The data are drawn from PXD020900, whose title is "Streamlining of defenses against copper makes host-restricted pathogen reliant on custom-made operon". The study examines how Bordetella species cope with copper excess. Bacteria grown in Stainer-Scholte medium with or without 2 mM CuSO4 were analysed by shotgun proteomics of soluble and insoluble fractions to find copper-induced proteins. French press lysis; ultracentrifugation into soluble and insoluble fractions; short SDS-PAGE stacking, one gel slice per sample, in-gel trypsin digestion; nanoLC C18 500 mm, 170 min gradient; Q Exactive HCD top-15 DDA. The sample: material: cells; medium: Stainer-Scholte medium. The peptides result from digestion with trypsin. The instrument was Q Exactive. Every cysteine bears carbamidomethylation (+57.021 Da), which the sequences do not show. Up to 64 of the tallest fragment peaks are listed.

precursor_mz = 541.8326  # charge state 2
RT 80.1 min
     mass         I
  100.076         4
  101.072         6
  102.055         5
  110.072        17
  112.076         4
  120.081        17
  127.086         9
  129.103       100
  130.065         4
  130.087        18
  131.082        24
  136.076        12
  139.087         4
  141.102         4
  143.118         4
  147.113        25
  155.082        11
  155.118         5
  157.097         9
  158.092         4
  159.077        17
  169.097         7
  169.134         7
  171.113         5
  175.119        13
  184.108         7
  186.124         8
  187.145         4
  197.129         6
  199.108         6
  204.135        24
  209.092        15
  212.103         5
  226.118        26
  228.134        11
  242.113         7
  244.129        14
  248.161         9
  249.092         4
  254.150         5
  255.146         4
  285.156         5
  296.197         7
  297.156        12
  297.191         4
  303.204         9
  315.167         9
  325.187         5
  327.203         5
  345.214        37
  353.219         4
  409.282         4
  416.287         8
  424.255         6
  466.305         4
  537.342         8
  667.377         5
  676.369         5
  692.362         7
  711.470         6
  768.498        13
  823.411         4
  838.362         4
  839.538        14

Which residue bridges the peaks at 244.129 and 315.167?
The gap is 71.038, which matches alanine (A), residue mass 71.037.

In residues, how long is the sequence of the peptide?
11 residues in total.

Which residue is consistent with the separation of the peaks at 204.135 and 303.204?
The distance between the peaks is 99.069, which fits the residue mass of valine (V), 99.068.

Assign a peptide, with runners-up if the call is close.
{"DKAGPVVLVGK": 0.99}

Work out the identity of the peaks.
m/z 129.103: y1-H2O
m/z 226.118: b2-H2O
m/z 147.113: y1
m/z 204.135: y2
m/z 130.087: y1-NH3
m/z 244.129: b2
m/z 839.538: y9
m/z 768.498: y8
m/z 297.156: b3-H2O
m/z 303.204: y3
m/z 315.167: b3
m/z 186.124: y2-H2O
m/z 416.287: y4
m/z 296.197: int(PVV)
m/z 667.377: b7
m/z 254.150: int(GPV)
m/z 325.187: b7-H2O(2+)
m/z 353.219: int(GPVV)
m/z 409.282: int(PVVL)

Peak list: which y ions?
y1, y2, y3, y4, y8 and y9.